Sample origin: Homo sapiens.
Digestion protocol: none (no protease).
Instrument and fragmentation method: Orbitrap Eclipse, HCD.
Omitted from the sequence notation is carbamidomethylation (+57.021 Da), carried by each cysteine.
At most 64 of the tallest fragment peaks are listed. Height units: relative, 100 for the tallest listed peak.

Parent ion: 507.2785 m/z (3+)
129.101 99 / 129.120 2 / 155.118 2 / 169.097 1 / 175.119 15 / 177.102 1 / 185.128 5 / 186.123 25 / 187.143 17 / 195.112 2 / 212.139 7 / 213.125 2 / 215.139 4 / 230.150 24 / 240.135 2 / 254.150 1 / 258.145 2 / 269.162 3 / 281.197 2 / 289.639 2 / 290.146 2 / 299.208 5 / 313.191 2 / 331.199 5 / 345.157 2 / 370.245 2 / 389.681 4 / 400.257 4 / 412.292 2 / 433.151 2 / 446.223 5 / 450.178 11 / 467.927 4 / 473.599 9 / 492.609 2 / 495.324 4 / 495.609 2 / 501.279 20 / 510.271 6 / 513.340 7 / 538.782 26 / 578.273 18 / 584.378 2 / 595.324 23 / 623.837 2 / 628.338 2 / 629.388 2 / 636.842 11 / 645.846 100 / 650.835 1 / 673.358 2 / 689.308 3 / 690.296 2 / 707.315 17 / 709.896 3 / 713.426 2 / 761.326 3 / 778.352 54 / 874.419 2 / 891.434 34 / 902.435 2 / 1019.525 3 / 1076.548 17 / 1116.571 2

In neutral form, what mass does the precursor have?
Subtract 1.00728 from the m/z and multiply the result by 3: 1518.814 Da.

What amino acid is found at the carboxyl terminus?
Arginine (R)

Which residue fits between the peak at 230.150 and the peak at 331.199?
The spacing of 101.049 matches threonine (T), whose residue mass is 101.048.

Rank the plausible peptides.
TKTLGKIAEKCDR
Confidence in the match: confident, 99%

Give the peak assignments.
175.12 -> y1, 185.13 -> internal IA, 186.12 -> internal GK, 187.14 -> internal TL-CO, 212.14 -> b2-H2O, 213.13 -> b2-NH3, 215.14 -> internal TL, 230.15 -> b2, 240.14 -> internal EK-H2O, 258.15 -> internal EK, 289.64 -> y4^2, 290.15 -> y2, 299.21 -> internal LGK, 313.19 -> b3-H2O, 331.20 -> b3, 345.16 -> y5-H2O^2, 370.25 -> internal GKIA, 389.68 -> y6^2, 400.26 -> internal KTLG, 412.29 -> internal LGKI, 433.15 -> y3-NH3, 446.22 -> y7^2, 450.18 -> y3, 473.60 -> y12^3, 501.28 -> precursor-H2O^3, 510.27 -> y8^2, 538.78 -> y9^2, 578.27 -> y4, 595.32 -> y10^2, 629.39 -> b6, 636.84 -> y11-H2O^2, 645.85 -> y11^2, 673.36 -> b12^2, 689.31 -> y5-H2O, 690.30 -> y5-NH3, 707.32 -> y5, 709.90 -> y12^2, 761.33 -> y6-NH3, 778.35 -> y6, 874.42 -> y7-NH3, 891.43 -> y7, 1019.53 -> y8, 1076.55 -> y9